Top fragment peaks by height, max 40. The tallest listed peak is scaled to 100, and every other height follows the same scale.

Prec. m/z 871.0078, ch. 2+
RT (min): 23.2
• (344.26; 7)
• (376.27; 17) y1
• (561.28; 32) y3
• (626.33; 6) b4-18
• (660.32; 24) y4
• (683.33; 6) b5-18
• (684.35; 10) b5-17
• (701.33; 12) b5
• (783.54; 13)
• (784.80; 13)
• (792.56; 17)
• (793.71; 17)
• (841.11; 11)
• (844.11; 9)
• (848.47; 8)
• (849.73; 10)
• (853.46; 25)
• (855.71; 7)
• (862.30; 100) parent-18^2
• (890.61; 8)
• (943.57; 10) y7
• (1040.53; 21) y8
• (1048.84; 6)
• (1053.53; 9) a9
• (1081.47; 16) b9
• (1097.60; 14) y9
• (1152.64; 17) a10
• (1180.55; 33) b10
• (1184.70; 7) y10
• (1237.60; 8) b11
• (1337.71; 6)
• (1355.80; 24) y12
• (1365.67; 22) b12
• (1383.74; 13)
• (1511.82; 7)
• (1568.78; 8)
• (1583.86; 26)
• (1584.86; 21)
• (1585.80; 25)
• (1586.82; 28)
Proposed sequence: [+229.1629]-RGNSGPP[+15.9949]GIVGQK[+229.1629]
Est. probability: 0.70
Measured neutral mass: 1740.001 Da

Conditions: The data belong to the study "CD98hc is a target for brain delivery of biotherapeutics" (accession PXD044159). Organism(s): Homo sapiens. Proteolytic enzyme: trypsin. For these measurements the instrument was Orbitrap Fusion and fragmentation was done by CID. Fragment masses are of low resolution, good to about 0.5 m/z.